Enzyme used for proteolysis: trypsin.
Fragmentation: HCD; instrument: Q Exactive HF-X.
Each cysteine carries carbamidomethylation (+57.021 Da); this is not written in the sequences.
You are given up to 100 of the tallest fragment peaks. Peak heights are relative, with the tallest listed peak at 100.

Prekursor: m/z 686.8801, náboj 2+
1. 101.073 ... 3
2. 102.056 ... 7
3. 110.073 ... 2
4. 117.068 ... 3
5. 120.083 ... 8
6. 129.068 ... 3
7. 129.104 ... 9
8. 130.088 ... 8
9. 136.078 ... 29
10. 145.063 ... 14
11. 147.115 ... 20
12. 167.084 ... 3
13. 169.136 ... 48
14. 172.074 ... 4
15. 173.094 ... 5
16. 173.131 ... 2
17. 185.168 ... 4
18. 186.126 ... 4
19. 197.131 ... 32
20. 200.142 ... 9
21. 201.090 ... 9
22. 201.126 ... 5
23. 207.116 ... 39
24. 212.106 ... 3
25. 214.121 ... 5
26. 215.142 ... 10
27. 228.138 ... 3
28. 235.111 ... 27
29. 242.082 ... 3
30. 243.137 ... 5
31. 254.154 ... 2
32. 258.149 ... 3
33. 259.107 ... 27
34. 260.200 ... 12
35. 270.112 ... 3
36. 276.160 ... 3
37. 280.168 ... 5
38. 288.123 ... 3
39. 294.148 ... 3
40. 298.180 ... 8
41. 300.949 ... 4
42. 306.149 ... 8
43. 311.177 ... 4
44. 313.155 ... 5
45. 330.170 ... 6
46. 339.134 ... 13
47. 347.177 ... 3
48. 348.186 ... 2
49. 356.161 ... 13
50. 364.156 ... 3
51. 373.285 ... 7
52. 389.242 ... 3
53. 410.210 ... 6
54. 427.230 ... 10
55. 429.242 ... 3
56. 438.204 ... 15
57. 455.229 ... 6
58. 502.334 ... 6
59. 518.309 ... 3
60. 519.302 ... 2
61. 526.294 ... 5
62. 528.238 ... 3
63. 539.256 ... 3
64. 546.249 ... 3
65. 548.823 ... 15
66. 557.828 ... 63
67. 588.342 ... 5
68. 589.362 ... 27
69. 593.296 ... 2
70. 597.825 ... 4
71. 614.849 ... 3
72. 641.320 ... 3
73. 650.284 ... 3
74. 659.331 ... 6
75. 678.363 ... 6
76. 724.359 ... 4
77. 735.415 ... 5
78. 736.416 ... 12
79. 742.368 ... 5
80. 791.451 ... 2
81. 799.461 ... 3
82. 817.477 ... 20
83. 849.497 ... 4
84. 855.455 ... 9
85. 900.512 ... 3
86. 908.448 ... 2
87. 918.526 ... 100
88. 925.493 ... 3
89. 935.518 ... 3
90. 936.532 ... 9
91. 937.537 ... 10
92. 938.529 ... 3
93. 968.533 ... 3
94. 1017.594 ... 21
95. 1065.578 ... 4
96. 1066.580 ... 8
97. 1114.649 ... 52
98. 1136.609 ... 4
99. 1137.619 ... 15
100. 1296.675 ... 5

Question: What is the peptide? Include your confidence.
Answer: SGNPVTEVSEIIK (99%)

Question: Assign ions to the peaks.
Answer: 147.115 (y1); 260.200 (y2); 373.285 (y3); 502.334 (y4); 589.362 (y5); 817.477 (y7); 918.526 (y8); 1017.594 (y9); 1114.649 (y10); 557.828 (y10++); 614.849 (y11++); 145.063 (b2); 259.107 (b3); 356.161 (b4); 455.229 (b5); 129.104 (y1-H2O); 130.088 (y1-NH3); 799.461 (y7-H2O); 900.512 (y8-H2O); 548.823 (y10-H2O++); 242.082 (b3-NH3); 339.134 (b4-NH3); 438.204 (b5-NH3); 539.256 (b6-NH3); 117.068 (a2); 678.363 (p-NH3++); 169.136 (internal PV-CO); 172.074 (internal GN); 173.131 (internal VT-CO); 197.131 (internal PV); 201.126 (internal VT); 212.106 (internal NP); 215.142 (internal EI-CO); 243.137 (internal EI); 280.168 (internal PVT-H2O); 298.180 (internal PVT); 311.177 (internal NPV); 330.170 (internal VTE); 429.242 (internal VTEV); 526.294 (internal PVTEV); 102.056 (imm(E))

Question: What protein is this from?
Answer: Phosphoglycerate dehydrogenase (RAK27_02710, A0AAW9JXY9, Carnobacterium maltaromaticum), residues 173 to 185.